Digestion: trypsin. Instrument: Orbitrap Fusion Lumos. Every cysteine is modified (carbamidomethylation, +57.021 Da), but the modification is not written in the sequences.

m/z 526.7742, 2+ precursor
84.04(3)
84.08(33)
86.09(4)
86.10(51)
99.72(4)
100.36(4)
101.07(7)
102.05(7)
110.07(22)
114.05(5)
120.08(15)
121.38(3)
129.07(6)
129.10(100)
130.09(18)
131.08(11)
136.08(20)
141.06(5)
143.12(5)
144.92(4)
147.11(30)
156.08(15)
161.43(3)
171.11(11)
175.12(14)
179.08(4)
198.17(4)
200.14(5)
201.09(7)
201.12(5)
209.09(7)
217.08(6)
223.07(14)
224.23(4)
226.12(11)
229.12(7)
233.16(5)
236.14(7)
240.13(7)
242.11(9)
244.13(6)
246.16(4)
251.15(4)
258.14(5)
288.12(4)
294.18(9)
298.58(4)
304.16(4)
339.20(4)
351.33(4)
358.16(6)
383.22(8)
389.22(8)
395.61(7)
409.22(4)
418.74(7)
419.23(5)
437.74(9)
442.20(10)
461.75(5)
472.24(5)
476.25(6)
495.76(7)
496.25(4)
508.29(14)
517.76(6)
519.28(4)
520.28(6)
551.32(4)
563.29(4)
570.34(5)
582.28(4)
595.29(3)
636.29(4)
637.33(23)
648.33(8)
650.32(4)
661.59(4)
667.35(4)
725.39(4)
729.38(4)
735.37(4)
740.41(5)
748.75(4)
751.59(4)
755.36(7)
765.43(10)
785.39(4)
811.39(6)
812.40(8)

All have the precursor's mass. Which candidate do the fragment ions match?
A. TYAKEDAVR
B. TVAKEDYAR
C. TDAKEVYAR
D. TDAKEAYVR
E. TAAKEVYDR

Answer: C
b and y ions matched in the spectrum: 2 for A, 5 for B, 11 for C, 9 for D and 3 for E.

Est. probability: 0.99
Ions assigned: y1 +R = 175.12, y2 +A = 246.16, y3 +Y = 409.22, y4 +V = 508.29, y5 +E = 637.33, y6 +K = 765.43, y6^2+ = 383.22, y7^2+ +A = 418.74, y8^2+ +D = 476.25, b2 +TD = 217.08, b3 +A = 288.12, prec-H2O^2+ = 517.76, imm(E-H2O) = 84.04, imm(K-NH3) = 84.08, imm(E) = 102.05, imm(Y) = 136.08